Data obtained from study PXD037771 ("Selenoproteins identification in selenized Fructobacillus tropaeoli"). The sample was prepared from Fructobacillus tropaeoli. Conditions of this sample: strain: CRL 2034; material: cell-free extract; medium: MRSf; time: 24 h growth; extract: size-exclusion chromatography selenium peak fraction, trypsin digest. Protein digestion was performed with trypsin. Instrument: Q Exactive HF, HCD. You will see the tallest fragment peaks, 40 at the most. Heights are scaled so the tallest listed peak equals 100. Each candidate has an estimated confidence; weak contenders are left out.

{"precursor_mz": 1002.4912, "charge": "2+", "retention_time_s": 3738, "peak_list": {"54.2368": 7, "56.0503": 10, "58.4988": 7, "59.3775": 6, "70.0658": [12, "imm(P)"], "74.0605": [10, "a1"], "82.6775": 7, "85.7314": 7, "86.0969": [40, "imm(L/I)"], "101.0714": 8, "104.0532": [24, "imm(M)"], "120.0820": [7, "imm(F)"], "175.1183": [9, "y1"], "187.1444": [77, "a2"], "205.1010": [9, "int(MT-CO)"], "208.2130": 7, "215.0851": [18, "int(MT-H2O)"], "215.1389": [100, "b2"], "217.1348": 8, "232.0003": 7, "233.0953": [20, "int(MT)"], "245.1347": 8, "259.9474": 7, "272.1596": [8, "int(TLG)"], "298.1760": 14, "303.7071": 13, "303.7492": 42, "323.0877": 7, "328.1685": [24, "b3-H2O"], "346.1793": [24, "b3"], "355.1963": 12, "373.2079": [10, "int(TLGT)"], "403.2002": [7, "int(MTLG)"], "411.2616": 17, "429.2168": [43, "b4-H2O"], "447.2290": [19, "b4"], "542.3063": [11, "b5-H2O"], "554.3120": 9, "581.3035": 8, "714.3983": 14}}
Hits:
1) TLMTLGTPFNFSETSTTR (60%)
Measured neutral mass: 2002.968 Da